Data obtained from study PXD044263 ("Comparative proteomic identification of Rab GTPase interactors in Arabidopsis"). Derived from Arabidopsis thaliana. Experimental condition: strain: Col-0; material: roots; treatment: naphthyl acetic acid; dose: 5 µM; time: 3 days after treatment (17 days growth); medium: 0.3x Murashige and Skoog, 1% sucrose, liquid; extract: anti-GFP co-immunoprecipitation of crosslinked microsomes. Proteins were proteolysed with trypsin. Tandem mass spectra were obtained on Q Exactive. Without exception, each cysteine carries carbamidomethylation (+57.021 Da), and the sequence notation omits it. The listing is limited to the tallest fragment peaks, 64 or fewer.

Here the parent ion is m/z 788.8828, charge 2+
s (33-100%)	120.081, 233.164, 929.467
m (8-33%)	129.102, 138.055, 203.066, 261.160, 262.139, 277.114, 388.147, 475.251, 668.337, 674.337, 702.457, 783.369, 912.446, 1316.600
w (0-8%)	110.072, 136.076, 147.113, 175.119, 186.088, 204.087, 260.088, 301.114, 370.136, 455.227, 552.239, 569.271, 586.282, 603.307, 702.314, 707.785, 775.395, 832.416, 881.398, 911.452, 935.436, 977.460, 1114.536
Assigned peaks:
147.11 y1 +K
262.14 y2 +D
475.25 y4 +NV
603.31 y5 +Q
674.34 y6 +A
775.40 y7 +T
832.42 y8 +G
929.47 y9 +P
1114.54 y11 +GQ
1316.60 y13 +SD
261.16 b2 +FL
129.10 y1-H2O
586.28 y5-NH3
911.45 y9-H2O
912.45 y9-NH3
233.16 a2
186.09 GQ internal
203.07 SD internal
260.09 SDG internal
301.11 DGQ internal
388.15 SDGQ internal
455.23 PGTAQ internal
569.27 PGTAQN internal
120.08 imm F
Peptide matches:
* FLSDGQPGTAQNVDK (confidence 99%)
Mods: none; Protein: Peroxisomal membrane protein 11C (PEX11C, Q9LQ73); Location: 37-51; Measured neutral mass: 1575.751 Da; Order taken from the database: F1-L2, S3-D4, G5-Q6, N12-V13